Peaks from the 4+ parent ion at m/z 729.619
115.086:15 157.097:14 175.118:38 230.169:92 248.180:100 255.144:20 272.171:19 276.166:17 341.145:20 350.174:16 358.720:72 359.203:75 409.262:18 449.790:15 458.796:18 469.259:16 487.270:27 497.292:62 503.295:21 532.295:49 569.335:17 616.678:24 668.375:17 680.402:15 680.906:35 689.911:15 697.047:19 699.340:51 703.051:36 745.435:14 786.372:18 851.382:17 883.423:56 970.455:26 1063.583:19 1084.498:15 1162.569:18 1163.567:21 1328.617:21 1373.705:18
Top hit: (tmt)-K(tmt)TEMDK(tmt)S(ph)PFNSPSPQDSPR, 99%
Formula: C114[13C]12H203N29[15N]3O42PS | Theoretical neutral mass: 2914.4505 Da | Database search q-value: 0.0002 | Protein: Nuclear factor 1 C-type (NFIC, P08651) | Species: Homo sapiens | Precursor neutral mass: 2914.447 Da | Order taken from the database: K1-E3, M4-D5, K6-S7, P8-F9, P14-D16
Peak assignments: y1 (175.12), cleaved tag (230.17), y2-NH3 (255.14), y2 (272.17), internal-PQD (341.15), y6++ (350.17), y3 (359.20), b3++ (409.26), b5++ (532.30), y6 (699.34), b7-H3PO4++ (745.44), y7 (786.37), y8 (883.42), y9 (970.46), b5 (1063.58), y10 (1084.50), y12 (1328.62)

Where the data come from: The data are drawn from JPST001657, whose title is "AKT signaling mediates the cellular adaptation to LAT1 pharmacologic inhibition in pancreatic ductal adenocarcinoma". The origin of the sample is Homo sapiens. The peptides come from proteins digested with trypsin. Instrument | Q Exactive.